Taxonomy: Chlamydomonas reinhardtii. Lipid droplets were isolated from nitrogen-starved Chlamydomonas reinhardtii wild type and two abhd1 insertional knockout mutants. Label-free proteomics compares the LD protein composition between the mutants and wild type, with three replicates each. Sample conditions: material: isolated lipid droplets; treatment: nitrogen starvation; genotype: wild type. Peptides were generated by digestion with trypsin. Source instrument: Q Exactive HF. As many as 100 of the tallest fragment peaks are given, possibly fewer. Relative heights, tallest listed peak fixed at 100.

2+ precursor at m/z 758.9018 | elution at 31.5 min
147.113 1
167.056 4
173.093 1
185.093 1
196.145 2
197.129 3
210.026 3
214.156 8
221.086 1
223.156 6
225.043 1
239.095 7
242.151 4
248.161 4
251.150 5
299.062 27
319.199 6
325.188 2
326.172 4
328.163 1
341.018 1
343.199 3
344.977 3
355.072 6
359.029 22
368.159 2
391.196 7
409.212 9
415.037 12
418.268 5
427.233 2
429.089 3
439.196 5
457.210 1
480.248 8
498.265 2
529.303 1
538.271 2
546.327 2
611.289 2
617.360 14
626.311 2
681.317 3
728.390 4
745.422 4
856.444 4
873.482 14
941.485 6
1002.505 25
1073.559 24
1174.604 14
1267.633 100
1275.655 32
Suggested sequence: QLTTAEQQAQVATK
Reliability: firm, 99%
Molecular formula: C63H109N19O24; Calculated mass: 1515.7893 Da; Mass error: -0.2 ppm; Explained intensity: 35%; Cleavages seen: 11 of 13; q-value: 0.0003; Protein match: Uncharacterized protein (CHLRE_07g341100v5, A0A2K3DKP4); Residues: 48-61; Species: Chlamydomonas reinhardtii; Observed mass: 1515.789 Da; Residues the ladder does not order: Q1-L2, A5-E6
What each peak is:
mz,ion
147.113,y1
173.093,TA internal
214.156,a2
242.151,b2
248.161,y2
319.199,y3
325.188,b3-H2O
326.172,b3-NH3
328.163,QQA internal
343.199,b3
418.268,y4
427.233,QAQV internal
529.303,y5-NH3
546.327,y5
617.360,y6
626.311,b6-H2O
728.390,y7-NH3
745.422,y7
873.482,y8
1073.559,y10
1174.604,y11
1275.655,y12